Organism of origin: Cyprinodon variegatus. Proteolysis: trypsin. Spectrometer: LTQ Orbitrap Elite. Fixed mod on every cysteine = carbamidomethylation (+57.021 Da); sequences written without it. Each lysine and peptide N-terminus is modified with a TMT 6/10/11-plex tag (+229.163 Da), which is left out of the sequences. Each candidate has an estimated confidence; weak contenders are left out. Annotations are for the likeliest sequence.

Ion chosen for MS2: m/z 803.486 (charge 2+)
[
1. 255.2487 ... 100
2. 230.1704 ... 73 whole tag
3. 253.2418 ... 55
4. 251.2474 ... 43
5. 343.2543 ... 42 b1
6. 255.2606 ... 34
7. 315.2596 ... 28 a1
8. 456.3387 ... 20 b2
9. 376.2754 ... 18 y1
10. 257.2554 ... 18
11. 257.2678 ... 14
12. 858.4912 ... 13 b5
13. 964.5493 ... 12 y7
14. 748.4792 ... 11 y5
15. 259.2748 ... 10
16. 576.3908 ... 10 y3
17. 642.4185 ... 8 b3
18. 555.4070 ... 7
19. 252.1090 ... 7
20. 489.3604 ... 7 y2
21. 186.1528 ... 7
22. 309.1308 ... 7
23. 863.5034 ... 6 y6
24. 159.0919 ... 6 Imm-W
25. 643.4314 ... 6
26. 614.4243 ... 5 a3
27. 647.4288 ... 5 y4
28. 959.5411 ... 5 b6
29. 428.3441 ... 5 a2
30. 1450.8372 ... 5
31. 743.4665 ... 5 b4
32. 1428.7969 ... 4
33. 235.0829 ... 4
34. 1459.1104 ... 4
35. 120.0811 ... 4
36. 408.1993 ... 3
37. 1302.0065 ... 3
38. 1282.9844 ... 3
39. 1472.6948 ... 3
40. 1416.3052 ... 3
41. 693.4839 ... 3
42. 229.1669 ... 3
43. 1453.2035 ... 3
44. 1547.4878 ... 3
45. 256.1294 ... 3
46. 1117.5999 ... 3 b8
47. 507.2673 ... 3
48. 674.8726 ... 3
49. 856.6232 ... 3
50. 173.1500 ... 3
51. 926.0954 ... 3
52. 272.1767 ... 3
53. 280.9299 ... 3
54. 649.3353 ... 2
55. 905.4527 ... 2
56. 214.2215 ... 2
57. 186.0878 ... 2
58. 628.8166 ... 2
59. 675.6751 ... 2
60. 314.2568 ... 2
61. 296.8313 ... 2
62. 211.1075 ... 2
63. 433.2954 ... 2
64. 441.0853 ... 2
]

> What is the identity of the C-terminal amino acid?
Lysine, written K.

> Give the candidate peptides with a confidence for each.
LLWTDTASLK - 0.99

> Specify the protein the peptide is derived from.
Inter-alpha-trypsin inhibitor heavy chain H3 (A0A3Q2E4T2), residues 770 to 779.

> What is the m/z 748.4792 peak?
The peak at m/z 748.4792 comes from y5, that is, the last 5 residues (TASLK), charge 1+.